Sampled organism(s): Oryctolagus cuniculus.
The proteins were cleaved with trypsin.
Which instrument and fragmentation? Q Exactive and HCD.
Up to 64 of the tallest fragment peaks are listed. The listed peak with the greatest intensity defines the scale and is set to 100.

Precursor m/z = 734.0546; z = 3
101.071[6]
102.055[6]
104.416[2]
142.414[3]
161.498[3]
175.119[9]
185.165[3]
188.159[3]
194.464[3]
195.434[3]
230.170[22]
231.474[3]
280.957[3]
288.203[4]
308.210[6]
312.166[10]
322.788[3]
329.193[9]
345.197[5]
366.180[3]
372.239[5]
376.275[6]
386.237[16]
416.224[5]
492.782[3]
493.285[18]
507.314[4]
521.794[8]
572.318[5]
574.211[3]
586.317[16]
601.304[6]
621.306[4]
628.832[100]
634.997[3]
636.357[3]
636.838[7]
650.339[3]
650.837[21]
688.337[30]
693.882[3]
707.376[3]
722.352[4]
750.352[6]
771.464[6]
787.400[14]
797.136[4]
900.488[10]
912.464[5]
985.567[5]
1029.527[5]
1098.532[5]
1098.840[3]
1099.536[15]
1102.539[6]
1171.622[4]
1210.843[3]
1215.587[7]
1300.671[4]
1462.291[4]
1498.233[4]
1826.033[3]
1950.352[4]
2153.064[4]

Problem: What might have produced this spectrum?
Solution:
  [TMT6plex]-RGSIQVDGEELVSGQSPGR, 99%

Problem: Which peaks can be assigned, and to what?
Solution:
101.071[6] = Q immonium
102.055[6] = E immonium
104.416[2] = ?
142.414[3] = ?
161.498[3] = ?
175.119[9] = y1+
185.165[3] = ?
188.159[3] = ?
194.464[3] = ?
195.434[3] = ?
230.170[22] = intact tag
231.474[3] = ?
280.957[3] = ?
288.203[4] = ?
308.210[6] = ?
312.166[10] = y3-NH3+
322.788[3] = ?
329.193[9] = y3+
345.197[5] = ?
366.180[3] = ?
372.239[5] = ?
376.275[6] = ?
386.237[16] = b5++
416.224[5] = y4+
492.782[3] = ?
493.285[18] = b7++
507.314[4] = ?
521.794[8] = b8++
572.318[5] = ?
574.211[3] = ?
586.317[16] = b9++
601.304[6] = y6+
621.306[4] = ?
628.832[100] = ?
634.997[3] = ?
636.357[3] = ?
636.838[7] = ?
650.339[3] = ?
650.837[21] = b10++
688.337[30] = y7+
693.882[3] = ?
707.376[3] = b11++
722.352[4] = ?
750.352[6] = ?
771.464[6] = b5+
787.400[14] = y8+
797.136[4] = ?
900.488[10] = y9+
912.464[5] = ?
985.567[5] = b7+
1029.527[5] = y10+
1098.532[5] = ?
1098.840[3] = ?
1099.536[15] = ?
1102.539[6] = ?
1171.622[4] = b9+
1210.843[3] = ?
1215.587[7] = y12+
1300.671[4] = b10+
1462.291[4] = ?
1498.233[4] = ?
1826.033[3] = ?
1950.352[4] = ?
2153.064[4] = ?

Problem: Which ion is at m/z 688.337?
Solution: m/z 688.337, ion y7+, the last 7 residues (SGQSPGR), charge 1+.

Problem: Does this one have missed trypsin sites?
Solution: Cleavage did not occur after R1; the total is 1.

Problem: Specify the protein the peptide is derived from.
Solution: Basement membrane-specific heparan sulfate proteoglycan core protein (HSPG2, G1TN89), residues 4120 to 4138.